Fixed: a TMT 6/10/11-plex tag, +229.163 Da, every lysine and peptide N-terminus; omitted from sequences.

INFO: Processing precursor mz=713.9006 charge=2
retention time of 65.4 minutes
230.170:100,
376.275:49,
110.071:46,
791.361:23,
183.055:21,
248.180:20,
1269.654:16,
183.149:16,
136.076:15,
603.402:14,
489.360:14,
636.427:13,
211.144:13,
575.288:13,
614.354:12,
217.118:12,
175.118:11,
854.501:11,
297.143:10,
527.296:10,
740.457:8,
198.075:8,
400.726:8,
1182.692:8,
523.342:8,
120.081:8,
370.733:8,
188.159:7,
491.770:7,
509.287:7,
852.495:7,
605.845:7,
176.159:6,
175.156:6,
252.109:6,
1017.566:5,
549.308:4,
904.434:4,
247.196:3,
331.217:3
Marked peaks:
* 376.275 = y1 +K
* 523.342 = y2 +F
* 636.427 = y3 +I
* 852.495 = y5 +TN[Deamidated]
* 331.217 = b1 +T
* 575.288 = b3 +ED
* 791.361 = b5 +TN[Deamidated]
* 120.081 = imm. F
* 230.170 = cleaved tag
Assignment: TEDTN[Deamidated]IFK (confident, 98%)
Modifications: deamidation on N5
Formula: C58[13C]8H105N11[15N]2O21
Calculated monoisotopic mass: 1425.7757 Da
Share of listed intensity explained: 39%
Bond coverage: 5 of 7
Protein match: Copper transport protein (PF3D7_1439000, Q8IL79)
Protein positions: 147-154
Organism: Plasmodium falciparum
Precursor neutral mass: 1425.787 Da

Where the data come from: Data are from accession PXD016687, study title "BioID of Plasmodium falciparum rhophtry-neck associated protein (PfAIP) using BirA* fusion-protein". Sample: Plasmodium falciparum. Conditions of this sample: material: schizont-infected erythrocytes; genotype: PfAIP-2xFKBP-GFP with mCherry-FRB-BirA* ligase; extract: streptavidin enrichment of biotinylated proteins; method: TMT labelling, nanoLC-MS/MS Q Exactive Plus, positive DDA; mixed samples: rapalog-treated and untreated. The digesting enzyme was trypsin.